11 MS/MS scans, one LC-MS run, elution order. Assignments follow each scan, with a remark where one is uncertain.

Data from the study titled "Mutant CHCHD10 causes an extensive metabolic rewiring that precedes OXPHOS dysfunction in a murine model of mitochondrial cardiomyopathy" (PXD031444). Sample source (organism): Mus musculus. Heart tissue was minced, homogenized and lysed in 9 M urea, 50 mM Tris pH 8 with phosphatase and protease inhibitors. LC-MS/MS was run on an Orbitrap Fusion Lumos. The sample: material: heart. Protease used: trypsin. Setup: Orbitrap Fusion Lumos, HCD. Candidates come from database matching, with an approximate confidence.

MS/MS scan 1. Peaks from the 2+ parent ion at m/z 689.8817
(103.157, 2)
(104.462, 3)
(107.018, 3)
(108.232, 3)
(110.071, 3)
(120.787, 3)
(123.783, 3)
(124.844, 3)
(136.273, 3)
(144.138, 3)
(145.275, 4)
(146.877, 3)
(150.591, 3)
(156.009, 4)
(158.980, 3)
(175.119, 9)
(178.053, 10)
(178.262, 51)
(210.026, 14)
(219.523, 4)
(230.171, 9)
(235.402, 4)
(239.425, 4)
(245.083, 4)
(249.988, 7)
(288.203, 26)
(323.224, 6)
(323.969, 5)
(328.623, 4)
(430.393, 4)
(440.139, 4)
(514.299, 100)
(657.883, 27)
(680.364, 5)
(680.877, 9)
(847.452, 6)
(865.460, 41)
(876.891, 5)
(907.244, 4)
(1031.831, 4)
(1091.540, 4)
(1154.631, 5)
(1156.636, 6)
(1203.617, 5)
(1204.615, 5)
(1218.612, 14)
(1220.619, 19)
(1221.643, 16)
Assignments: no ion series assigned
Best match: no peptide assigned

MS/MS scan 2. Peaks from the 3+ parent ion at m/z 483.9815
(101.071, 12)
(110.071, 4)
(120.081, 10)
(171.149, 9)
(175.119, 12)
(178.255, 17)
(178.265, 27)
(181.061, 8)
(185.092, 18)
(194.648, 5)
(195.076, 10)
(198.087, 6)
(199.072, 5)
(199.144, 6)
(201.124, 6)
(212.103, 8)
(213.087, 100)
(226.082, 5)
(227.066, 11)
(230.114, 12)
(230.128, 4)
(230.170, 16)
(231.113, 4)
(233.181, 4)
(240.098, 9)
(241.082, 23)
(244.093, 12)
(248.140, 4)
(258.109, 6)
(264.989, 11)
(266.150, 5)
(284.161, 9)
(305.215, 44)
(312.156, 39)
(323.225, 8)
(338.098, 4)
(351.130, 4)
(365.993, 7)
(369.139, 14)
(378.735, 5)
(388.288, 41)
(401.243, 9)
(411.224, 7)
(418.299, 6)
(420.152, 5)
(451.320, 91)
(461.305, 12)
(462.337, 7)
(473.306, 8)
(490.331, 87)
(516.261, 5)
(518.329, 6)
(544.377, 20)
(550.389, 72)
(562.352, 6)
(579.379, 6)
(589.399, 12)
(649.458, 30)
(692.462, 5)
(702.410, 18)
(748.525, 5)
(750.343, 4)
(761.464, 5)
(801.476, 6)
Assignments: y1 451.320; y2 550.389; y3 649.458; y4 748.525; b2 490.331; b4 702.410; b5 801.476; b5^2 401.243; b2-NH3 473.306; a2 462.337; internal-PDV 312.156; internal-PDVV 411.224; cleaved tag 305.215
Best match: GK(+304.21)PDVVVK(+304.21) 98%
Calculated mass: 1448.9212 Da
Error: +1.0 ppm
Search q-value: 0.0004

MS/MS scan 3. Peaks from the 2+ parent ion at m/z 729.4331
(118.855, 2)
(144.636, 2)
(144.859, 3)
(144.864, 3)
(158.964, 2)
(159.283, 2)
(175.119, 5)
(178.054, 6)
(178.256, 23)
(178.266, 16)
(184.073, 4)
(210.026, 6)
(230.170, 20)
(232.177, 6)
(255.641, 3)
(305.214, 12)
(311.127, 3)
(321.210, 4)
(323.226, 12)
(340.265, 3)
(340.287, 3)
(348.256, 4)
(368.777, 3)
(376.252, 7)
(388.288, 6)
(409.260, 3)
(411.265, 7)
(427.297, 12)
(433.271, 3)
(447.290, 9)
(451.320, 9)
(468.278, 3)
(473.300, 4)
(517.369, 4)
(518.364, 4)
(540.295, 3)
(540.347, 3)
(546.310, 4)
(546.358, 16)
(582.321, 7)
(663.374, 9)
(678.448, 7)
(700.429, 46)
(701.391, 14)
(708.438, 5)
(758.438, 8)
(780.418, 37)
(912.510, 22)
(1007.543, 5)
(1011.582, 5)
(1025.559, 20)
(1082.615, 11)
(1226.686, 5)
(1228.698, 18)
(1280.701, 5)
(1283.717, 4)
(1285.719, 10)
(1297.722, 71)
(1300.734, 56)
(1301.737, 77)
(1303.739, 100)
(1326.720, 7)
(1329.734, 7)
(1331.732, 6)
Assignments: y1 451.320; y4 678.448; y6 912.510; y7 1011.582; y8 1082.615; b1 376.252; b2 447.290; b3 546.358; b5 780.418; b8 1007.543; a1 348.256; a3 518.364; cleaved tag 305.214
Best match: (+304.21)-AAVPDAVGK(+304.21) with a sodium ion in place of a proton (+21.982 Da) (unlocalised) 90%

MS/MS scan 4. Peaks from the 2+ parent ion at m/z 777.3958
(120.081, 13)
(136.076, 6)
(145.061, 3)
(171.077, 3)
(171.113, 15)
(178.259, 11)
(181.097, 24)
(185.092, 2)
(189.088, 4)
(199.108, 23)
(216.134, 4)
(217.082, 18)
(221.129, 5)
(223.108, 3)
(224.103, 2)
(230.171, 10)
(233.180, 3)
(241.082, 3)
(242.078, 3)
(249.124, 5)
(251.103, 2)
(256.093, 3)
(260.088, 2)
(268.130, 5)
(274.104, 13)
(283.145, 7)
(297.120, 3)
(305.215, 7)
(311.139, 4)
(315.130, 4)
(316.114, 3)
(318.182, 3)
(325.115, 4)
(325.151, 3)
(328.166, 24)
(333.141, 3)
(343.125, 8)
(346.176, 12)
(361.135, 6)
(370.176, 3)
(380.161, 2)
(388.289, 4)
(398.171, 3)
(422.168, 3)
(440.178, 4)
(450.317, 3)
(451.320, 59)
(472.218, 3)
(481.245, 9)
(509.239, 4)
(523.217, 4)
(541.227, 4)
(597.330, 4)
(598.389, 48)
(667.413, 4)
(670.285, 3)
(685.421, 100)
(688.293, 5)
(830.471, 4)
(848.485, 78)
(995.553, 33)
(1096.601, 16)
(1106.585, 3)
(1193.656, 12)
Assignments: y1 451.320; y2 598.389; y3 685.421; y4 848.485; y5 995.553; y6 1096.601; y7 1193.656; y7^2 597.330; b2 217.082; b3 274.104; b4 361.135; y3-H2O 667.413; y4-H2O 830.471; b3-H2O 256.093; b4-H2O 343.125; b5-H2O 440.178; b6-H2O 541.227; b7-H2O 688.293; a2 189.088; a4 333.141; internal-GS 145.061; internal-PT-CO 171.113; internal-PT-H2O 181.097; internal-SP 185.092; internal-PT 199.108; internal-TF-CO 221.129; internal-YS-CO 223.108; internal-DGS-H2O 242.078; internal-TF 249.124; internal-YS 251.103; internal-DGS 260.088; internal-FY-CO 283.145; internal-FY 311.139; internal-PTF-H2O 328.166; internal-PTF 346.176; internal-FYS-H2O 380.161; internal-FYS 398.171; internal-PTFY 509.239; imm F 120.081; imm Y 136.076; cleaved tag 305.215
Best match: TDGSPTFYSFK(+304.21) 99%
Calculated mass: 1552.7734 Da
Error: +2.3 ppm
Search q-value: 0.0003

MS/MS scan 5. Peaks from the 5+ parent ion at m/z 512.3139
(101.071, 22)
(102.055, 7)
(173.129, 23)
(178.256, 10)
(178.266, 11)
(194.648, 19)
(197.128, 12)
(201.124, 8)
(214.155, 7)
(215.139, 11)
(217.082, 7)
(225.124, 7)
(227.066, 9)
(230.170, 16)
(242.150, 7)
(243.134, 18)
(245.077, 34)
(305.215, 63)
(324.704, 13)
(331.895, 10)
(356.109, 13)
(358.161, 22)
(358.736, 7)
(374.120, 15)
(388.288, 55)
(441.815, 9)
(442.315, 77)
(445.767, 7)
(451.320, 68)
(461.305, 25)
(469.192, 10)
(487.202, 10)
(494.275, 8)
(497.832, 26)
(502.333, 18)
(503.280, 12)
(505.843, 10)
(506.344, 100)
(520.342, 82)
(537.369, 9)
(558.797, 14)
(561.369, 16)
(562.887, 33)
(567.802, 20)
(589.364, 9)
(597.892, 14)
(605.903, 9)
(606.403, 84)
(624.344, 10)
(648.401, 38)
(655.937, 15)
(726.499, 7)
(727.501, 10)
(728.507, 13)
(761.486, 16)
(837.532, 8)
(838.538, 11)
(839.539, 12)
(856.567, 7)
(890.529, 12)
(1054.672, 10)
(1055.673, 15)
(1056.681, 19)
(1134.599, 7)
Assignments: y1 451.320; y2^2 442.315; y3^2 506.344; y4^2 562.887; y5^2 606.403; y6^2 655.937; b2 520.342; b3 648.401; b3^2 324.704; b4 761.486; b5 890.529; b5^2 445.767; b6^2 503.280; b7 1134.599; b7^2 567.802; b8^2 624.344; y3-NH3^2 497.832; y5-NH3^2 597.892; b2-H2O 502.333; b6-H2O^2 494.275; b7-H2O^2 558.797; internal-SL-CO 173.129; internal-SL 201.124; internal-QL-CO 214.155; internal-LE-CO 215.139; internal-ED-CO 217.082; internal-LE-H2O 225.124; internal-ED-H2O 227.066; internal-QL 242.150; internal-LE 243.134; internal-ED 245.077; internal-EDE-H2O 356.109; internal-LED 358.161; internal-EDE 374.120; internal-LEDE 487.202; internal-K(+304.21)Q 561.369; imm Q 101.071; imm E 102.055; cleaved tag 305.215
Best match: SK(+304.21)QLEDELVSLQK(+304.21)K(+304.21) 99%
Calculated mass: 2556.5308 Da
Error: +0.9 ppm
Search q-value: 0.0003

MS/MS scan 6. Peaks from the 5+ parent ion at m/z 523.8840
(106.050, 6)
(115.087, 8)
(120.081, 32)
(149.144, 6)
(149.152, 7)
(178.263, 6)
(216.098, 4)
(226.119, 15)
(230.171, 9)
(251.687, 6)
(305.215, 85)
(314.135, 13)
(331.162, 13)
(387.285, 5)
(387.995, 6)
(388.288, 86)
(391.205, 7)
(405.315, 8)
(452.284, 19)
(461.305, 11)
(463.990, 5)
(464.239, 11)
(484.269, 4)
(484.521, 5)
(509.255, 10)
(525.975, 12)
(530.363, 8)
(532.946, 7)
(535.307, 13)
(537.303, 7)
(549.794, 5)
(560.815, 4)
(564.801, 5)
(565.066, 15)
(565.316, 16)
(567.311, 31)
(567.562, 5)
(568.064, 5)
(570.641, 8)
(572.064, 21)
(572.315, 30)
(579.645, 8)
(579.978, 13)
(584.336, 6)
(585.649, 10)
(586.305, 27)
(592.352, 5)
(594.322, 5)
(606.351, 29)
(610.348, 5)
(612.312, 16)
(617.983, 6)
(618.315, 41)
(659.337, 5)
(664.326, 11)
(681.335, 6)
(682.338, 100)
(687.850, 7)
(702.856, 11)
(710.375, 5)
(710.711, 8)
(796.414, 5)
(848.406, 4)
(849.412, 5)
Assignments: y1 106.050; y3 331.162; y7^2 564.801; y9^2 702.856; b1 452.284; b2 567.311; b3 682.338; b5^2 606.351; y2-H2O 216.098; y3-NH3 314.135; b3-H2O 664.326; imm F 120.081; cleaved tag 305.215
Best match: (+304.21)-FDDPK(+304.21)FEVIDK(+304.21)PQS plus a calcium ion in place of two protons (+37.947 Da), site not determined 90%

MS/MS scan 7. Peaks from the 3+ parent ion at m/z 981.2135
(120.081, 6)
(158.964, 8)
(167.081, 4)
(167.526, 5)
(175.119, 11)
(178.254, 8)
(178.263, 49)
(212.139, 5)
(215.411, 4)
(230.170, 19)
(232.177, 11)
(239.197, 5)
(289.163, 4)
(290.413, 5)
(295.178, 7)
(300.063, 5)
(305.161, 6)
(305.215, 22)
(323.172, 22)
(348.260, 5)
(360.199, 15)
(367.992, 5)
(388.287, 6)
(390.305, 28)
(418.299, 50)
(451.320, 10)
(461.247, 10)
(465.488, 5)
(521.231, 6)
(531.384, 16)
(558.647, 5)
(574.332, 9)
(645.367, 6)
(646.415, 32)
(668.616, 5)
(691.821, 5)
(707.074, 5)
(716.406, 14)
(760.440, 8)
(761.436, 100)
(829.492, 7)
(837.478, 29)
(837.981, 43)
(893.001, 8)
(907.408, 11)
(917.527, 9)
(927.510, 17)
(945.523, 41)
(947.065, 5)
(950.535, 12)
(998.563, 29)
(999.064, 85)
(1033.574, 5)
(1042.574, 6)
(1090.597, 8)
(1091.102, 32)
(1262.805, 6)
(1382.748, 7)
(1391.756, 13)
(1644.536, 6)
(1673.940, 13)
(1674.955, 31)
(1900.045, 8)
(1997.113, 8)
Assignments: y1 175.119; y3 289.163; y4 360.199; y5 461.247; y6 574.332; y7 645.367; y8 716.406; y9 829.492; y12^2 760.440; y14 1673.940; y14^2 837.478; y16 1900.045; y16^2 950.535; y17 1997.113; y17^2 999.064; y19^2 1091.102; b1 418.299; b2 531.384; b3 646.415; b4 761.436; b6 945.523; b7 1042.574; y15-H2O^2 893.001; y18-H2O^2 1033.574; b6-H2O 927.510; a1 390.305; a6 917.527; cleaved tag 305.215; y14^2+i 837.981
Best match: (+304.21)-ILDDPSPPQ(+0.98)PGEEK(+304.21)LAALTAGGR 90%; or (+304.21)-ILDDPSPPQPGEEK(+304.21)LAALTAGGR as its M+1 isotope 5%
Calculated mass: 2940.6053 Da
Error: +4.5 ppm
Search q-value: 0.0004

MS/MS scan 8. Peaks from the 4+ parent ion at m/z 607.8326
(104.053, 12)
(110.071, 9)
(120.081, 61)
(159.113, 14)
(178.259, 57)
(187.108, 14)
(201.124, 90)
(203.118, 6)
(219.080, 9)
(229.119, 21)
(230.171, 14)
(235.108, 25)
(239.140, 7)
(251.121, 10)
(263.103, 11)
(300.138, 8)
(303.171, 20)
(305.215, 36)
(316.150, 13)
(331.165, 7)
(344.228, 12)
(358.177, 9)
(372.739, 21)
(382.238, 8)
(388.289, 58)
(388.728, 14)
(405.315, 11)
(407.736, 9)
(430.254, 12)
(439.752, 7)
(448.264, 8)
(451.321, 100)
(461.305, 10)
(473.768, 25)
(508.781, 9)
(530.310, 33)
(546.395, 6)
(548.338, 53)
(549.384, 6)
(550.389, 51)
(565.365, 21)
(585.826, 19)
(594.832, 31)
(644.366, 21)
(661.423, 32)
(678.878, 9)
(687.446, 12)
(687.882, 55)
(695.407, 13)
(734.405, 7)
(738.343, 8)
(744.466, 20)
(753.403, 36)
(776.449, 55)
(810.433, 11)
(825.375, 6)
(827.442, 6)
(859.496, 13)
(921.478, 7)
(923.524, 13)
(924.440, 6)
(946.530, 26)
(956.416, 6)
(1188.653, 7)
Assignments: y1 451.321; y2 550.389; y3 687.446; y3^2 344.228; y4 744.466; y4^2 372.739; y5 859.496; y5^2 430.254; y6 946.530; y6^2 473.768; y7^2 530.310; y8 1188.653; y8^2 594.832; y9^2 644.366; y10^2 687.882; y11^2 753.403; b2 229.119; b3 661.423; b4 776.449; b4^2 388.728; b5 923.524; y8-H2O^2 585.826; y10-H2O^2 678.878; a2 201.124; internal-SV-CO 159.113; internal-SV 187.108; internal-MS 219.080; internal-DF-CO 235.108; internal-DF 263.103; internal-SVE 316.150; internal-LK(+304.21) 546.395; internal-K(+304.21)D 548.338; internal-K(+304.21)DF 695.407; imm M 104.053; imm H 110.071; imm F 120.081; cleaved tag 305.215
Best match: DLK(+304.21)DFMSVELSDGHVK(+304.21) 99%
Calculated mass: 2427.2965 Da
Error: +2.0 ppm
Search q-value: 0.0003

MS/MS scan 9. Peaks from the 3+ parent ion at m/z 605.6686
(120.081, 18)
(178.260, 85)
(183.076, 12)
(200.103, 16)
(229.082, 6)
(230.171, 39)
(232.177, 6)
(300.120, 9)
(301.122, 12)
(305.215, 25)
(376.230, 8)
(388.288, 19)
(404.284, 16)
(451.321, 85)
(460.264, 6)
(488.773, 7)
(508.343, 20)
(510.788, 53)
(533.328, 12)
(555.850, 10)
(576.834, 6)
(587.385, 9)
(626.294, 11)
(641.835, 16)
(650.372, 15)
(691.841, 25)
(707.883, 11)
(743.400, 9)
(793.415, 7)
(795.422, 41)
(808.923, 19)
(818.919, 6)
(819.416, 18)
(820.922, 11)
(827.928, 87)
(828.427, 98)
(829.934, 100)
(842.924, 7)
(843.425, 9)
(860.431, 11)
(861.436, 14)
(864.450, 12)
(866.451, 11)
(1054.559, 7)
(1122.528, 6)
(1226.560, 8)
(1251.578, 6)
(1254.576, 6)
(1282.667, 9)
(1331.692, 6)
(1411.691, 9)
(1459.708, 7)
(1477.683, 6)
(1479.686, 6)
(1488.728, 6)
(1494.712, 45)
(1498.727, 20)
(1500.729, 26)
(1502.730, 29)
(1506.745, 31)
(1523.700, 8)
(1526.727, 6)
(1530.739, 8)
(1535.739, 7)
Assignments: y1 451.321; y5^2 460.264; y6^2 510.788; y8 1282.667; y8^2 641.835; b1 404.284; b2 533.328; b4 795.422; b8 1251.578; imm F 120.081; cleaved tag 305.215
Best match: (+304.21)-VEFDTFGELK(+304.21) with a sodium ion in place of a proton (+21.982 Da) (unlocalised) 90%

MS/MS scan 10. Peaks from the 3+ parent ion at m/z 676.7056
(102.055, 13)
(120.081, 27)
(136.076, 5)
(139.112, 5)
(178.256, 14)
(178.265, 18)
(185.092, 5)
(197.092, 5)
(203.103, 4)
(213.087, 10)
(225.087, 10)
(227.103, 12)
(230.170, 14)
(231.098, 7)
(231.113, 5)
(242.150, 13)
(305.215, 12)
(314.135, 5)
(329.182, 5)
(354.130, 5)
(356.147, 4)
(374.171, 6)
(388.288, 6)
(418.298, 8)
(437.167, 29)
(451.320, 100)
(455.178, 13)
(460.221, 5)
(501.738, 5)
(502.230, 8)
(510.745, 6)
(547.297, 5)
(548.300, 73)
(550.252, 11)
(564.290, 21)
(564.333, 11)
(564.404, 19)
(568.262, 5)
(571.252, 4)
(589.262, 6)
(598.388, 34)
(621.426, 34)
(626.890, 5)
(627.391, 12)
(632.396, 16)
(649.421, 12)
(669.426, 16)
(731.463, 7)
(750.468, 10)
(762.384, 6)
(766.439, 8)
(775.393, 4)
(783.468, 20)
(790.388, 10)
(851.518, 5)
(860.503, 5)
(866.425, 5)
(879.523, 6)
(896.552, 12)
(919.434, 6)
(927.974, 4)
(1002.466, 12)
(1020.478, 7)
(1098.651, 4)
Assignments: y1 451.320; y2 564.404; y3 621.426; y4 750.468; y5 851.518; b2 242.150; b3 329.182; internal-SPE 314.135; internal-PEF 374.171; internal-PEFQ 502.230; internal-PEFQS 589.262; imm E 102.055; imm F 120.081; cleaved tag 305.215
Best match: LQSPEFQSLFTEGLK(+304.21) 99%
Calculated mass: 2027.0900 Da
Error: +2.4 ppm
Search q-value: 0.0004

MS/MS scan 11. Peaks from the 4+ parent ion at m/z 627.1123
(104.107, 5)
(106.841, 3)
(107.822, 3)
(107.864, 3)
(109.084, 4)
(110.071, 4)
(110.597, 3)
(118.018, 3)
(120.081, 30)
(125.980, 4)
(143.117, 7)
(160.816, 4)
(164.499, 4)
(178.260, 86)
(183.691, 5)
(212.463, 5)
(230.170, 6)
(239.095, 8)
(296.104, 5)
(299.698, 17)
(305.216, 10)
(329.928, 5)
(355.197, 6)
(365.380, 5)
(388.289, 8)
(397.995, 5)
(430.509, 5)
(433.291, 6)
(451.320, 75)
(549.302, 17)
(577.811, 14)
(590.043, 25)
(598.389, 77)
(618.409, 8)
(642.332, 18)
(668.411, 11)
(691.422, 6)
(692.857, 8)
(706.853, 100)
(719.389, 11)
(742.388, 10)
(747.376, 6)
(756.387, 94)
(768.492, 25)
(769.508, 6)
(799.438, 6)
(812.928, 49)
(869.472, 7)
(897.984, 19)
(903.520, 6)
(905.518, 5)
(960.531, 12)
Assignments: y1 451.320; y2 598.389; y2^2 299.698; y4 768.492; b4 719.389; b7 960.531; b8^2 549.302; b9^2 577.811; b10^2 642.332; b11^2 706.853; b12^2 756.387; b13^2 812.928; b14^2 869.472; b15^2 897.984; b12-H2O^2 747.376; imm H 110.071; imm F 120.081; cleaved tag 305.216
Best match: (+304.21)-VEADLAGHGQ(+0.98)EVLIGLFK(+304.21) 99%
Calculated mass: 2504.4136 Da
Error: +2.6 ppm
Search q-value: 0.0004